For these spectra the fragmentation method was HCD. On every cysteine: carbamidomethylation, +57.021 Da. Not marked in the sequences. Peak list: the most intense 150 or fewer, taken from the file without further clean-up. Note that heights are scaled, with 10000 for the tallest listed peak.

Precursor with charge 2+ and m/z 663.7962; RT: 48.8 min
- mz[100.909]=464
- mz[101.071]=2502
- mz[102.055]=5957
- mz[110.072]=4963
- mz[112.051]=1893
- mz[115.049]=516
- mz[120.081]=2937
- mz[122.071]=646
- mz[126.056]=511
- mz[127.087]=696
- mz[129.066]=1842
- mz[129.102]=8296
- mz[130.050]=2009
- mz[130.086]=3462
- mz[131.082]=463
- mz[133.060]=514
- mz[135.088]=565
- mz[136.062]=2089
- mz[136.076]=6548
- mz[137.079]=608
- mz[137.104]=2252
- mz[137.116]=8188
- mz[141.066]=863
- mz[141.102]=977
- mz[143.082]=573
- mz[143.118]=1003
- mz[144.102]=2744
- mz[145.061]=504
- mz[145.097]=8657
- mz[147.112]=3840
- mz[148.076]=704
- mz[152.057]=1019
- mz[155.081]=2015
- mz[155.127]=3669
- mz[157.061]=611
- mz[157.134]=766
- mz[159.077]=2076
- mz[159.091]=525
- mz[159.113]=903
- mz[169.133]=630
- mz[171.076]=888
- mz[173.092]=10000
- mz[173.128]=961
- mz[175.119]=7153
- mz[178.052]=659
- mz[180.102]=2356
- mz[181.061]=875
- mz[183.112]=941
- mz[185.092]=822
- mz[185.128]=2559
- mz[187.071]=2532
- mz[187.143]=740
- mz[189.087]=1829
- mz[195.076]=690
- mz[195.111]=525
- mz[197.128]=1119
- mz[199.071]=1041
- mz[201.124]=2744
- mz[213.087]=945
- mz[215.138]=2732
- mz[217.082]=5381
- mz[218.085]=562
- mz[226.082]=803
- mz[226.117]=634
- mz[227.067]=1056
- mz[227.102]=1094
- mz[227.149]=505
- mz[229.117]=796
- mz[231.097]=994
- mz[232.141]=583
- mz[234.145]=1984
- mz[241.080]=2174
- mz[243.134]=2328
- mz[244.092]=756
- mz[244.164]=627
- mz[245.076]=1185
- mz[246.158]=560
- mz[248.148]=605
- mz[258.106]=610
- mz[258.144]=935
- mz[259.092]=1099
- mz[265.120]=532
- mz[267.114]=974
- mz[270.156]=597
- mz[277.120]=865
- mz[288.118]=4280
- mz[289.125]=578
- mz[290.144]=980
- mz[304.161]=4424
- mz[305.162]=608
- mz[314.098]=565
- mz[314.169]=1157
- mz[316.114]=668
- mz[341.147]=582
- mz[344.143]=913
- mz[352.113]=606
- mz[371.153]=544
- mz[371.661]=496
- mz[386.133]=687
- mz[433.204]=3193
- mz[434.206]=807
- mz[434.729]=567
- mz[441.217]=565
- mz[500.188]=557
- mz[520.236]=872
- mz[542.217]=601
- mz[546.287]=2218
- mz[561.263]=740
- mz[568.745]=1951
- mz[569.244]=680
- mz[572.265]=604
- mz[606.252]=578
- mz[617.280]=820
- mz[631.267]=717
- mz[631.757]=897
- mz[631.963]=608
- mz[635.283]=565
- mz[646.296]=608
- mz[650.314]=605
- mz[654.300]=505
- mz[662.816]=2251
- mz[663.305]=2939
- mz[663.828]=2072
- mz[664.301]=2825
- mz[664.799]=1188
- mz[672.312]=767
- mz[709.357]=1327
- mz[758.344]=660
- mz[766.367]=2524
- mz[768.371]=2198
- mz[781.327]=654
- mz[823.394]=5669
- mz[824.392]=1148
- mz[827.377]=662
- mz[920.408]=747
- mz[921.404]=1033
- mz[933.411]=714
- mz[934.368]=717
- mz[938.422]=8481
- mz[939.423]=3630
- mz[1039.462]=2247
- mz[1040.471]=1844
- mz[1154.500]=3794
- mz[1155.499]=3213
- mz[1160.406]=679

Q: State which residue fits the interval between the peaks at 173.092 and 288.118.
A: Peak-to-peak difference 115.026; matches aspartate (D), residue mass 115.027.

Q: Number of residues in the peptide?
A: 12 residues in total.

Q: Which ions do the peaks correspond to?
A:
- 175.119: y(1)
- 304.161: y(2)
- 433.204: y(3)
- 546.287: y(4)
- 709.357: y(5)
- 766.367: y(6)
- 823.394: y(7)
- 938.422: y(8)
- 1039.462: y(9)
- 520.236: y(9)++
- 1154.500: y(10)
- 173.092: b(2)
- 288.118: b(3)
- 920.408: y(8)-H2O
- 921.404: y(8)-NH3
- 568.745: y(10)-H2O++
- 155.081: b(2)-H2O
- 371.153: b(4)-H2O
- 145.097: a(2)
- 102.055: immonium E
- 136.076: immonium Y
- 137.079: immonium Y iso1
- 305.162: y(2) iso1
- 434.206: y(3) iso1
- 569.244: y(10)-H2O++ iso1
- 824.392: y(7) iso1
- 939.423: y(8) iso1
- 1040.471: y(9) iso1
- 1155.499: y(10) iso1

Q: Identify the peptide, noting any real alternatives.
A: TADTDGGYIEER 99%